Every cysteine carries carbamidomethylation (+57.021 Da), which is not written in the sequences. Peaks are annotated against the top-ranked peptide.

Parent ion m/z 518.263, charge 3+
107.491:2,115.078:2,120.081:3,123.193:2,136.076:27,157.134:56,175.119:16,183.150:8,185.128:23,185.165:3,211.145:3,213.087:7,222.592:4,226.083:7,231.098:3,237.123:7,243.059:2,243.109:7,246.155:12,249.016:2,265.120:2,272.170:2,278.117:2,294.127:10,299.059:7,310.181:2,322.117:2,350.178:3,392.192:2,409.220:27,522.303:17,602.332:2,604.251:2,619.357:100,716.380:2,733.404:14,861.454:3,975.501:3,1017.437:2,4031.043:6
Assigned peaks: y1 +R 175.119; y2 +A 246.155; y3 +Y 409.220; y4 +L 522.303; y5 +P 619.357; y5++ 310.181; y6 +N 733.404; y7 +Q 861.454; y8 +N 975.501; b2 +AL 185.128; y3-NH3 392.192; y5-NH3 602.332; y6-NH3 716.380; a2 157.134; internal PL-CO 183.150; internal PL 211.145; internal ET-H2O 213.087; internal ET 231.098; internal TY-CO 237.123; internal NQ 243.109; internal TY 265.120; immonium Y 136.076
Peptide call: ALETYNQNPLYAR (99%)
Chemical formula: C69H105N19O22
Theoretical neutral mass: 1551.7682 Da
Bond coverage: 9 of 12
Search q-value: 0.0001
Protein match: Superoxide dismutase (BJF96_g6510, A0A2J8FSM9)
Observed mass: 1551.767 Da

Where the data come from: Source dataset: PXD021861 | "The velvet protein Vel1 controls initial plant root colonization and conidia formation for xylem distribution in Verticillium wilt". This sample is of Verticillium dahliae JR2 origin. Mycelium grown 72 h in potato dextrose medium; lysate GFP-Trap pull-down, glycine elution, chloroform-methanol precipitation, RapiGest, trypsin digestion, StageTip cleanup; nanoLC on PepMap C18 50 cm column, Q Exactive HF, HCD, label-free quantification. The sample: strain: JR2; material: mycelium; medium: potato dextrose medium; time: 72 h growth; extract: GFP-Trap affinity pull-down. Proteins were subjected to digestion with trypsin. MS instrument: Q Exactive HF. These are deconvoluted peaks, so an ion of higher charge, the precursor included, can appear at its 1+ m/z.